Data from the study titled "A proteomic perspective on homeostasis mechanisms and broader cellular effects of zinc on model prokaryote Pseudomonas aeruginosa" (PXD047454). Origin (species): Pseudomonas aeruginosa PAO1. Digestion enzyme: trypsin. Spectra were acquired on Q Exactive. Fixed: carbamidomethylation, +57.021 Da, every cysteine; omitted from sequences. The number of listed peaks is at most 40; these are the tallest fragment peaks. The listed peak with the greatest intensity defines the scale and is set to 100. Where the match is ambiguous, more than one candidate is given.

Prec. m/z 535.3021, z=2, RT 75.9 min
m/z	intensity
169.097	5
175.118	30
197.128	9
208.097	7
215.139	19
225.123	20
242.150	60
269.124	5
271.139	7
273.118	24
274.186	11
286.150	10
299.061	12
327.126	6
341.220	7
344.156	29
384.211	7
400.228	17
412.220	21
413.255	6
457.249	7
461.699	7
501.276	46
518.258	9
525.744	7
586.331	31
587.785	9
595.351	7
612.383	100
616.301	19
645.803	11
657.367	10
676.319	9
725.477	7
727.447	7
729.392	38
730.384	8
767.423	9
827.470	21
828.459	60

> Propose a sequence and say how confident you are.
#1 LQVLDTPAGR | secure, 99%

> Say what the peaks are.
175.12 (y(1)), 400.23 (y(4)), 501.28 (y(5)), 616.30 (y(6)), 729.39 (y(7)), 828.46 (y(8)), 242.15 (b(2)), 341.22 (b(3)), 767.42 (b(7)), 286.15 (y(3)-NH3), 225.12 (b(2)-NH3), 169.10 (internal PA)

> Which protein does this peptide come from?
CN hydrolase domain-containing protein (PA3093, Q9HZB5), residues 237 to 246.